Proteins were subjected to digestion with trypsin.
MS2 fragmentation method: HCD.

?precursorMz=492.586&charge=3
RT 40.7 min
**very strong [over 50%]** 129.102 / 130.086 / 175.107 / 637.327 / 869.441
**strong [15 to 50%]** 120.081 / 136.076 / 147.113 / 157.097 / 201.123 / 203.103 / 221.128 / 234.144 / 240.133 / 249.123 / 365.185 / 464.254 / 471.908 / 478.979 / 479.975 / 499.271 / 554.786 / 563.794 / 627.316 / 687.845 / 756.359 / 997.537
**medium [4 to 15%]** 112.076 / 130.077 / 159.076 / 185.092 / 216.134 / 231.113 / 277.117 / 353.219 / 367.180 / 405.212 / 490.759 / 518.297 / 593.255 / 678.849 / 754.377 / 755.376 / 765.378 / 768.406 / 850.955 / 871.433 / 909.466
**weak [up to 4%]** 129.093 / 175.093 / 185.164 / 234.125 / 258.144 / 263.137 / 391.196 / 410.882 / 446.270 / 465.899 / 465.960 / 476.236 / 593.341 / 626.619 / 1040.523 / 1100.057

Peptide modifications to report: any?
No modifications to list.

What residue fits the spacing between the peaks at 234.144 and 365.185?
Delta = 131.041; match: methionine (M) (residue mass 131.040).

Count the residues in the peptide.
Peptide length = 12 residues.

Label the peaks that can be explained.
147.113 -> y1 +K | 234.144 -> y2 +S | 365.185 -> y3 +M | 464.254 -> y4 +V | 627.316 -> y5 +Y | 756.359 -> y6 +E | 869.441 -> y7 +L | 997.537 -> y8 +K | 499.271 -> y8 2+ | 563.794 -> y9 2+ +E | 637.327 -> y10 2+ +F | 687.845 -> y11 2+ +T | 203.103 -> b2 +TT | 129.102 -> y1-H2O | 130.086 -> y1-NH3 | 216.134 -> y2-H2O | 490.759 -> y8-NH3 2+ | 554.786 -> y9-H2O 2+ | 678.849 -> y11-H2O 2+ | 185.092 -> b2-H2O | 175.107 -> a2 | 221.128 -> internal TF-CO | 231.113 -> internal VM | 240.133 -> internal EK-H2O | 249.123 -> internal TF | 258.144 -> internal EK | 263.137 -> internal YV | 277.117 -> internal FE | 405.212 -> internal FEK | 518.297 -> internal FEKL | 120.081 -> immonium F | 136.076 -> immonium Y

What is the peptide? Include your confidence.
  TTFEKLEYVMSK | 99%

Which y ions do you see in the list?
y1, y2, y3, y4, y5, y6, y7, y8, y9, y10 and y11.

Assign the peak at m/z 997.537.
The peak at m/z 997.537 is assigned to y8, which represents the last 8 residues (KLEYVMSK), charge 1+.